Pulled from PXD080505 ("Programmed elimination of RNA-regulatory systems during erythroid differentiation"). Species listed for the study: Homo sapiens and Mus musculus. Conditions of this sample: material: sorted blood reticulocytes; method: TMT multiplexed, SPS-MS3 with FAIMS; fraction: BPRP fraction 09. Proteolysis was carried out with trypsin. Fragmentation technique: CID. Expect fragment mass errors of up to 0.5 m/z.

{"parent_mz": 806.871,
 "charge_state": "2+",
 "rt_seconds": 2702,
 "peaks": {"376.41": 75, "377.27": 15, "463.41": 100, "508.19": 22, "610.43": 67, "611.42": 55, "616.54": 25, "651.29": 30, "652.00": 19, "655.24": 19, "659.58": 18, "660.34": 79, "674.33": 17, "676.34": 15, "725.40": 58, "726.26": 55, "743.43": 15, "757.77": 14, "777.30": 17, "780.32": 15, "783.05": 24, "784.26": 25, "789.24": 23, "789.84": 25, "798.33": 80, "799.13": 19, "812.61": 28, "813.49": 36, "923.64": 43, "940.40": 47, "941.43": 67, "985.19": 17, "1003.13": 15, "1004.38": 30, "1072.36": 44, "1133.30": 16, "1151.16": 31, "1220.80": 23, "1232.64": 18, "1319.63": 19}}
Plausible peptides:
1. FFSC[Carbamidomethyl]MQSDFSK[TMT6plex] - 99%
Monoisotopic mass: 1611.7264 Da
Matched intensity: 40%
Cleavages seen: 7 of 10
Neutral mass: 1611.727 Da
Order not shown by the fragments: F1-S3, C4-M5
Annotated peaks: y1 = 376.41, y1 13C = 377.27, y2 = 463.41, y3 = 610.43, y8^2+ = 616.54, b5-18 = 655.24, y4 = 725.40, b6-17 = 784.26, p-18^2+ = 798.33, y5 = 812.61, y6 = 940.40